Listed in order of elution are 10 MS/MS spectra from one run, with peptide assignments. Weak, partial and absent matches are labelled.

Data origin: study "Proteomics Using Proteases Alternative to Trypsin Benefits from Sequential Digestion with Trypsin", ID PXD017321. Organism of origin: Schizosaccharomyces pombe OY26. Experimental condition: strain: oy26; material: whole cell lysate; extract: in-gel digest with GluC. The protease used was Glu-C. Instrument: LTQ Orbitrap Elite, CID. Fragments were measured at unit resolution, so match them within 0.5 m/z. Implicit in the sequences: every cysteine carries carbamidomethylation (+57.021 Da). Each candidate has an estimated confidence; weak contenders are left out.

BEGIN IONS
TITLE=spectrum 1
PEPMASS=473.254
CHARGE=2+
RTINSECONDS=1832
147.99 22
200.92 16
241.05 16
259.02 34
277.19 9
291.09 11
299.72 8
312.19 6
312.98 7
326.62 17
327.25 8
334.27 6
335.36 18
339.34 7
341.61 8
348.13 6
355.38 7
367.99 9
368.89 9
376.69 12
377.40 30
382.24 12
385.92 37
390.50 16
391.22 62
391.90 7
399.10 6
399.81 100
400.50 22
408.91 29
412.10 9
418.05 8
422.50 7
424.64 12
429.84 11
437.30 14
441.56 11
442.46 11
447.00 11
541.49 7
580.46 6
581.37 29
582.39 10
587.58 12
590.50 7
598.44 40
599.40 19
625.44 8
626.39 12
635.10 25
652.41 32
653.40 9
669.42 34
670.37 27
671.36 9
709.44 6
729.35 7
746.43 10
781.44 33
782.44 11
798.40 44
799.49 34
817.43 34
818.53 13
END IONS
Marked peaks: y1 (147.99), y2 (277.19), y3 (348.13), y6 (746.43), y7 (817.43), b5 (598.44), b6 (669.42), b7 (798.40), b7²⁺ (399.81), y6-NH3 (729.35), b3-NH3 (339.34), b5-H2O (580.46), b5-NH3 (581.37), b5-NH3+i (582.39), b5+i (599.40), y7+i (818.53)
Best hit: KARLEAEE 0.90
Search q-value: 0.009 | Protein's organism: Schizosaccharomyces pombe

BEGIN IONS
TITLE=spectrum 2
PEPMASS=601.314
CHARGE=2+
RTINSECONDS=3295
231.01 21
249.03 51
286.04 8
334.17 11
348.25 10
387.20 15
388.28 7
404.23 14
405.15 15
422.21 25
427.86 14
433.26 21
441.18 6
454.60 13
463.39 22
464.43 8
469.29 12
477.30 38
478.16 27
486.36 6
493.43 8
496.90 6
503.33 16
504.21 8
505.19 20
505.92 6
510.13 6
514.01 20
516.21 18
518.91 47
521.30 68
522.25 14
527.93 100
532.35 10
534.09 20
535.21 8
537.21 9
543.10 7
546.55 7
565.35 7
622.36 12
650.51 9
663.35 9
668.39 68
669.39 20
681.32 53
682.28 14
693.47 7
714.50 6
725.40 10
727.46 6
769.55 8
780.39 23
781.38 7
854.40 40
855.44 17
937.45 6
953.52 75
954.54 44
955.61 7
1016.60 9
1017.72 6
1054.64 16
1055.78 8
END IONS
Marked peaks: nothing assigned
Best hit: not identified

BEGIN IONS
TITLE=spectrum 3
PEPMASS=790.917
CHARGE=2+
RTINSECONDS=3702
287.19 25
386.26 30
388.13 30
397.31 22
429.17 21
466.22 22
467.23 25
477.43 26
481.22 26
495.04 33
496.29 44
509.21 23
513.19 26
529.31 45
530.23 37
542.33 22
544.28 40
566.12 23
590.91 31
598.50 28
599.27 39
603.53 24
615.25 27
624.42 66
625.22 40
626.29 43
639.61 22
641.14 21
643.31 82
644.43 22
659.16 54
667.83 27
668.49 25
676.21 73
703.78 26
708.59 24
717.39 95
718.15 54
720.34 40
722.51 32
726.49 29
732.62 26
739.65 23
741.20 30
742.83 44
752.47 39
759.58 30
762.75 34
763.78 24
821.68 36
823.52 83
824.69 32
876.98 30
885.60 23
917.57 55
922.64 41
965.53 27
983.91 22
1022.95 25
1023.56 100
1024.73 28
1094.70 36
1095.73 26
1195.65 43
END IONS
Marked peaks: nothing assigned
Best hit: unassigned

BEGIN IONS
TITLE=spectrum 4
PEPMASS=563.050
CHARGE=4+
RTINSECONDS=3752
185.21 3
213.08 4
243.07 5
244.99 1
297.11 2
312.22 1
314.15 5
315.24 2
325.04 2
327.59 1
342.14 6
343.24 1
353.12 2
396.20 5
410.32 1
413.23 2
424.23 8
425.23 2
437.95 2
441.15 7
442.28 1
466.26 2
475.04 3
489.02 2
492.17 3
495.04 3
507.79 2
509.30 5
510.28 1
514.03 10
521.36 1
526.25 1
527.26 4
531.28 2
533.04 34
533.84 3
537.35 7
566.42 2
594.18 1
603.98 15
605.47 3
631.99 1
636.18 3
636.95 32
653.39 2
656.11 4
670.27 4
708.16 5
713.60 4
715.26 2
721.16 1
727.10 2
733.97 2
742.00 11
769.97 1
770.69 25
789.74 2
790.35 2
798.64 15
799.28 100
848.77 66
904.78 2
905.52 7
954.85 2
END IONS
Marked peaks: y5 (527.26), y7 (770.69), y11³⁺ (424.23), y14²⁺ (798.64), y14³⁺ (533.04), b3 (243.07), y5-H2O (509.30), b13-H2O²⁺ (653.39), y5-H2O+i (510.28)
Best hit: NAGLNAIQVVTELRSRHANGE 0.80

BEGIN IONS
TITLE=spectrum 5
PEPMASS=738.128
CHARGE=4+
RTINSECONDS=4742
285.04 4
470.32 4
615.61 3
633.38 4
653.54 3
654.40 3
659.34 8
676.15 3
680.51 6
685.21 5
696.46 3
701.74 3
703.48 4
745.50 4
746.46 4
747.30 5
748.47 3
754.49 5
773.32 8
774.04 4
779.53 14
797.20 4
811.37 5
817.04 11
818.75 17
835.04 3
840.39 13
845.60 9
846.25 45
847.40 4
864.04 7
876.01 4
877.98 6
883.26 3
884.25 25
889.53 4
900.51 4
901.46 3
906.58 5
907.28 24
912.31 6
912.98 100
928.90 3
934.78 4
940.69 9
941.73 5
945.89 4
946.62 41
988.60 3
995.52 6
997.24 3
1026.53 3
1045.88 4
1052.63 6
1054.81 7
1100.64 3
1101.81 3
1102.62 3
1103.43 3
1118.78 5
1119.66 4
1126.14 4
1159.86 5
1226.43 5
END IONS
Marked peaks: y2 (285.04), y4 (470.32), y5 (633.38), y6 (747.30), y7 (846.25), y13²⁺ (754.49), y14²⁺ (818.75), y15²⁺ (876.01), y19²⁺ (1118.78), y20³⁺ (779.53), y21³⁺ (817.04), y25³⁺ (946.62), b19²⁺ (1052.63), y6+i (748.47), y7+i (847.40)
Best hit: ITSLSLVKDQNDKPRGFGFVNYANHE 0.99
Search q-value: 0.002 | Protein's organism: Schizosaccharomyces pombe

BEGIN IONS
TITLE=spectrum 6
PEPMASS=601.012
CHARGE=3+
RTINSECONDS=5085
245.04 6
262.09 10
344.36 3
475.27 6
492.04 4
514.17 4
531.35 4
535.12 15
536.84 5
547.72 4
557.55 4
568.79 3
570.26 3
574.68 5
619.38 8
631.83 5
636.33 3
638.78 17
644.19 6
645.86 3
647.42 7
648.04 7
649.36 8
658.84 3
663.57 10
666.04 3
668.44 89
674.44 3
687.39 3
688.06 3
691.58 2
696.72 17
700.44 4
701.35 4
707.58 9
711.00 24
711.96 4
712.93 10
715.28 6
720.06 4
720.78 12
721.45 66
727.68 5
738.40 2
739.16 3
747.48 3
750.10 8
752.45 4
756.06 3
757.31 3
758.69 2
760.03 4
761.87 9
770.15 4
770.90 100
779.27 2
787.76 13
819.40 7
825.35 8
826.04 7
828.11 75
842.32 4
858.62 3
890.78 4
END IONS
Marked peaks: nothing assigned
Best hit: unidentified

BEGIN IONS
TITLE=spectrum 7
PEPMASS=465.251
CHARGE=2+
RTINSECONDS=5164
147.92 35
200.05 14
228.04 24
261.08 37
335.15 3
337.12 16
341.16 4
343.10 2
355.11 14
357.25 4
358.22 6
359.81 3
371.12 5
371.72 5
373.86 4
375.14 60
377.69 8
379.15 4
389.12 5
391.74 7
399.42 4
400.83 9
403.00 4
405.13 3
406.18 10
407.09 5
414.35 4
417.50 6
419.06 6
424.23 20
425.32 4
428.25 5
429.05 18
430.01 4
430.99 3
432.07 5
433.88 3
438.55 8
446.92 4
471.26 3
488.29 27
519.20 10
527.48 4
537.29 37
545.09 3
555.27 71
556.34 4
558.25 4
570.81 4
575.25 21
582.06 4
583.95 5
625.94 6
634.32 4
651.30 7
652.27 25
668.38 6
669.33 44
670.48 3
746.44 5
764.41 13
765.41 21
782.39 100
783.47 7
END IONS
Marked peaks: y1 (147.92), y2 (261.08), y3 (375.14), y4 (488.29), y5 (575.25), b4 (355.11), b6 (555.27), b7 (669.33), b8 (782.39), y4-NH3 (471.26), y5-NH3 (558.25), b4-H2O (337.12), b5-H2O (424.23), b6-H2O (537.29), b7-H2O (651.30), b7-NH3 (652.27), b8-H2O (764.41), b8-NH3 (765.41), b5-H2O+i (425.32), b6+i (556.34), b7+i (670.48), b8+i (783.47)
Best hit: LGPSSINIE 0.98
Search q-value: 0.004 | Protein's organism: Schizosaccharomyces pombe

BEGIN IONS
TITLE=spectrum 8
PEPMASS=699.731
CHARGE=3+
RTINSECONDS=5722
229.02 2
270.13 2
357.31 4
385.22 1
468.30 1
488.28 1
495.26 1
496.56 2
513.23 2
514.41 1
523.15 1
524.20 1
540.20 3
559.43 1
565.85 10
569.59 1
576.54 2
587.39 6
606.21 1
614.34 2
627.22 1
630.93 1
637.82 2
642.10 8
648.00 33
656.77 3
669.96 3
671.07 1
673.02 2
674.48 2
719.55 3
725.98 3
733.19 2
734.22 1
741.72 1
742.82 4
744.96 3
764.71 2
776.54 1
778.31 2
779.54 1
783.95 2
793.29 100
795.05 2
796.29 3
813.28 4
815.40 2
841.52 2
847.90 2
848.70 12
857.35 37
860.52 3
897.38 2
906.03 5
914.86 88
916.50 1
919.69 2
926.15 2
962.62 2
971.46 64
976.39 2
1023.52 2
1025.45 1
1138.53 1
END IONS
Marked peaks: y15²⁺ (793.29), y16²⁺ (857.35), y17²⁺ (914.86), y18²⁺ (971.46), y18³⁺ (648.00), b3 (270.13), b5 (513.23), y6-H2O (587.39), y16-H2O³⁺ (565.85)
Best hit: GVLDQPITLVVTKKDGSVVE 0.90
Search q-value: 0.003 | Protein's organism: Schizosaccharomyces pombe

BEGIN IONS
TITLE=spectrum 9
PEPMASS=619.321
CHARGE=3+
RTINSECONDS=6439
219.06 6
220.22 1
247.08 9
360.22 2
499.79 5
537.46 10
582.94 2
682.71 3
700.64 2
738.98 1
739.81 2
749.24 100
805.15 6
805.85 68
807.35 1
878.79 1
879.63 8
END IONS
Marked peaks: nothing assigned
Best hit: no peptide assigned

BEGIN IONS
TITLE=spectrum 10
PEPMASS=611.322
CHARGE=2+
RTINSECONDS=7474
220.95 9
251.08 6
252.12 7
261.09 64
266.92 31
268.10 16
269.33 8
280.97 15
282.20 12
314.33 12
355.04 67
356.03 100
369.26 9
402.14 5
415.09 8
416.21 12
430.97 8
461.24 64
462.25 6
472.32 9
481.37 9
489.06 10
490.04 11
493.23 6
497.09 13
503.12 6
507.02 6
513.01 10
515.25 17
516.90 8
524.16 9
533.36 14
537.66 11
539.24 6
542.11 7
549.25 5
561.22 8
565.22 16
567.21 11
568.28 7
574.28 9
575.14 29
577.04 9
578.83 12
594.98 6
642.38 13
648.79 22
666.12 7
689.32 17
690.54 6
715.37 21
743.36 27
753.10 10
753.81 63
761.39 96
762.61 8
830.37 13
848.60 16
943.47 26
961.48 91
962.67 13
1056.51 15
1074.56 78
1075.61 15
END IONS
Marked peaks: nothing assigned
Best hit: not identified